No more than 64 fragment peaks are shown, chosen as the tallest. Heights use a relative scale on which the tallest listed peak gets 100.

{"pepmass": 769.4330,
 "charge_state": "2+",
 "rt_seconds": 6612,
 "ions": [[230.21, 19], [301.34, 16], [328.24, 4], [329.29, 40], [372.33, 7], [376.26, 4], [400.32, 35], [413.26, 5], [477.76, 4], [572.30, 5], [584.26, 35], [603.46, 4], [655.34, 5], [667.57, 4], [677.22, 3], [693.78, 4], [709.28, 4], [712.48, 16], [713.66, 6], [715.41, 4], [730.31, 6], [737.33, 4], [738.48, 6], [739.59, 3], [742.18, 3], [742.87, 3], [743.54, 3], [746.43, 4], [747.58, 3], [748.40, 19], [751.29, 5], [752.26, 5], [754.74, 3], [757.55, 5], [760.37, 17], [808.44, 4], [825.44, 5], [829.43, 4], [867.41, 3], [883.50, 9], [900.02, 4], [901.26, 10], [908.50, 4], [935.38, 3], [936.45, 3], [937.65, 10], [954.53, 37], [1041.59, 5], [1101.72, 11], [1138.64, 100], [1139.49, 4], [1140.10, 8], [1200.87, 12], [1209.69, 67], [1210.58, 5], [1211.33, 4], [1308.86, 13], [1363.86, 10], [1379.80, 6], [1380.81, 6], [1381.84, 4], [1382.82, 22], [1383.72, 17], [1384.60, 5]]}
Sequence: [TMT6plex]-VAPSAGLEFVYR - near certain
Formula: C69[13C]4H113N16[15N]O19
Mass error: +0.7 ppm
Cleavages seen: 10 of 11
From protein: Narbonolide/10-deoxymethynolide synthase PikA1 (PAPYR_8948, A0ABQ8U9J5)
Measured neutral mass: 1536.851 Da
Peptide ends: one end was not made by the enzyme
Peak annotations: {"a1": 301.34, "b1": 329.29, "a2": 372.33, "b2": 400.32, "y8++": 477.76, "y4 or b4": 584.26, "b5": 655.34, "b6": 712.48, "b6 13C": 713.66, "precursor-H2O++": 760.37, "y6-H2O": 808.44, "b7": 825.44, "y7": 883.50, "y8": 954.53, "y9": 1041.59, "b9": 1101.72, "y10": 1138.64, "y10 13C": 1139.49, "b10": 1200.87, "y11": 1209.69, "y11 13C": 1210.58, "b11": 1363.86}

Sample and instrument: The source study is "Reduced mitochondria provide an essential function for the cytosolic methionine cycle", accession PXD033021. Species of origin: Paratrimastix pyriformis. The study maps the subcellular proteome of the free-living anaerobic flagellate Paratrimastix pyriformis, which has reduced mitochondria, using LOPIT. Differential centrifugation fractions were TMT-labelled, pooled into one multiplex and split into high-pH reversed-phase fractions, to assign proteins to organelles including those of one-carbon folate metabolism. Experimental condition: material: cells; tmt channels: differential centrifugation subcellular fractions (LOPIT). The enzyme used for digestion was trypsin. Spectra were acquired by CID fragmentation; the instrument was Orbitrap Fusion. The fragment scans are low resolution (about ±0.5 m/z).